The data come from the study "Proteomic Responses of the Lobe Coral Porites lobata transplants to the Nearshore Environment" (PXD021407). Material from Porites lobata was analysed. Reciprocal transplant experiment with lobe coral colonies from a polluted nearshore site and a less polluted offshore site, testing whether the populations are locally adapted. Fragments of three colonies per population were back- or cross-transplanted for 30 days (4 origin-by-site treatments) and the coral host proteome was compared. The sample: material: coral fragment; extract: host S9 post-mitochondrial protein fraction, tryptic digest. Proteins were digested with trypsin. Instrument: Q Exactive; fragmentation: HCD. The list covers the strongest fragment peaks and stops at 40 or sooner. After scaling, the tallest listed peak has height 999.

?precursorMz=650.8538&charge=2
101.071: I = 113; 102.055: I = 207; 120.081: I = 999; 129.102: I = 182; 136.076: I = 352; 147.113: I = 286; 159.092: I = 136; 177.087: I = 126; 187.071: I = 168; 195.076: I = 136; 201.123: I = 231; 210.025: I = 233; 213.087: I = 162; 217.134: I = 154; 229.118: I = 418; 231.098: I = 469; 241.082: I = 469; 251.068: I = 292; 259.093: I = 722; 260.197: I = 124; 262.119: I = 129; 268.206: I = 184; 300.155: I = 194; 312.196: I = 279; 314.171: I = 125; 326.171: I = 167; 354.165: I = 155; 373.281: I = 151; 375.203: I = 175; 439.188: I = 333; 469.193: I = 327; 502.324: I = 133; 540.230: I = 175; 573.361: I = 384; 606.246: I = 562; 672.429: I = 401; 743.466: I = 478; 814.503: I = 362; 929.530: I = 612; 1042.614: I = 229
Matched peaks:
- 147.11: y1
- 260.20: y2
- 373.28: y3
- 502.32: y4
- 573.36: y5
- 672.43: y6
- 743.47: y7
- 814.50: y8
- 929.53: y9
- 1042.61: y10
- 259.09: b2
- 129.10: y1-H2O
- 241.08: b2-H2O
- 354.17: b3-H2O
- 469.19: b4-H2O
- 540.23: b5-H2O
- 102.06: a1
- 231.10: a2
- 187.07: int(DA)
- 201.12: int(ID-CO)
- 229.12: int(ID)
- 300.16: int(IDA)
- 314.17: int(AEL)
Best match: EEIDAAVAELLK (0.99)
Elemental formula: C57H97N13O21 | Monoisotopic mass: 1299.6922 Da | Error: +0.7 ppm | Intensity explained: 61% | Protein match: Glutamate--tRNA ligase (PLOB_00027242, A0ABN8NSF3) | Location: 820-831 | Observed mass: 1299.693 Da